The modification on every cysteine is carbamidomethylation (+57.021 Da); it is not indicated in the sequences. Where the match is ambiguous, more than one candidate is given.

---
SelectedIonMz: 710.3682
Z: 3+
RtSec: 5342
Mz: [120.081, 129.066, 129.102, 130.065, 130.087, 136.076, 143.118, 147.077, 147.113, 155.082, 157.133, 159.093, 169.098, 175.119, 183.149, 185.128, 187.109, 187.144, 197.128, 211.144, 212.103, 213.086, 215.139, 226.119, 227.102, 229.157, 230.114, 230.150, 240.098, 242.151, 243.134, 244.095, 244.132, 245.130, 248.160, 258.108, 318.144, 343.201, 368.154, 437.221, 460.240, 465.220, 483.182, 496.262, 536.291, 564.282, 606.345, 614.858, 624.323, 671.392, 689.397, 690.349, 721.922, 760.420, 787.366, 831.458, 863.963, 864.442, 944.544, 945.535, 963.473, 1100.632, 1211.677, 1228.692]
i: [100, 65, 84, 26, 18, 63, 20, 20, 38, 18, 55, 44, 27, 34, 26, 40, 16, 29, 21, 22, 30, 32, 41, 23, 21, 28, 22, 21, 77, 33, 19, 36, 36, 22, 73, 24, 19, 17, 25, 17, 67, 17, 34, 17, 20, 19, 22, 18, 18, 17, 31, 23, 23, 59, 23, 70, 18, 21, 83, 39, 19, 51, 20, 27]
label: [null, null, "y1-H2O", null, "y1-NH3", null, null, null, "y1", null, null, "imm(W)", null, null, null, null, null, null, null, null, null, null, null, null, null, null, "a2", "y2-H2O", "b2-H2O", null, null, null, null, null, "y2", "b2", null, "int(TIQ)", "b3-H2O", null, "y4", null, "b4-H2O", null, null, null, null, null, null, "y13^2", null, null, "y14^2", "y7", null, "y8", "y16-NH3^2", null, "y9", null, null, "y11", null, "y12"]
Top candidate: EQQDWTIQGVLAATKPDTK - almost certain, 99%
Molecular formula: C93H149N25O32; Calculated mass: 2128.0800 Da; Observed mass: 2128.083 Da; Order taken from the database: E1-Q2, Q3-W5, G9-V10, A13-K15, P16-D17

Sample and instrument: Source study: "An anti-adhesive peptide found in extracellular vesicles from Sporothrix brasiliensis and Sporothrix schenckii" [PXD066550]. Species: Sporothrix sp. Digestion enzyme: trypsin. Setup: Orbitrap Exploris 480, HCD.